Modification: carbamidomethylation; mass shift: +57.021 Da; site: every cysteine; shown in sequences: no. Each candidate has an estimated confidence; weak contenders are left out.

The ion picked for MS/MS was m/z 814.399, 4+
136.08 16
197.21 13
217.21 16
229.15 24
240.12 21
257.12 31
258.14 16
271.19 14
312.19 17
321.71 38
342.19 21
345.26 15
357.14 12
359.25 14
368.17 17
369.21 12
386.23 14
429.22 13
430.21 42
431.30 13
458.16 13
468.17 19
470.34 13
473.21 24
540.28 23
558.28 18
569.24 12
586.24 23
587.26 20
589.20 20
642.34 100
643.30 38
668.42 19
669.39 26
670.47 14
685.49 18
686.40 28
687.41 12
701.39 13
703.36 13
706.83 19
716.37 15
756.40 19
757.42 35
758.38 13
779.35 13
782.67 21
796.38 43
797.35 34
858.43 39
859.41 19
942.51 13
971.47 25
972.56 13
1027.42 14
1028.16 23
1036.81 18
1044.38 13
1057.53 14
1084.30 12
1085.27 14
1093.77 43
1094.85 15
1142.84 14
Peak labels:
mz,ion
359.25,y3
430.21,y4
642.34,y6
321.71,y6 2+
757.42,y7
858.43,y8
971.47,y9
271.19,b2
368.17,b3
669.39,b6
756.40,b7
942.51,b8
1057.53,b9
1036.81,b18 2+
1142.84,b20 2+
342.19,y3-NH3
1093.77,b20-H3PO4 2+
136.08,immonium Y
431.30,y4 isotope
643.30,y6 isotope
670.47,b6 isotope
758.38,y7 isotope
859.41,y8 isotope
972.56,y9 isotope
Possible sequences:
#1 NRPTSISWDGLDS[Phospho]GKLYTLVLTDPDAPSR, 65%
#2 NRPTSISWDGLDSGKLYT[Phospho]LVLTDPDAPSR, 30%
Same sequence; the site is what is uncertain.
Precursor neutral mass: 3253.567 Da

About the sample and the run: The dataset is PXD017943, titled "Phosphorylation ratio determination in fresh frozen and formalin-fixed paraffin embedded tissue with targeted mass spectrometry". Origin (species): Homo sapiens. Sample conditions: material: fresh frozen brain tissue; clinical group: normal brain. Instrument of acquisition: Orbitrap Fusion Lumos. Low-resolution MS/MS; allow 0.5 m/z on fragment masses.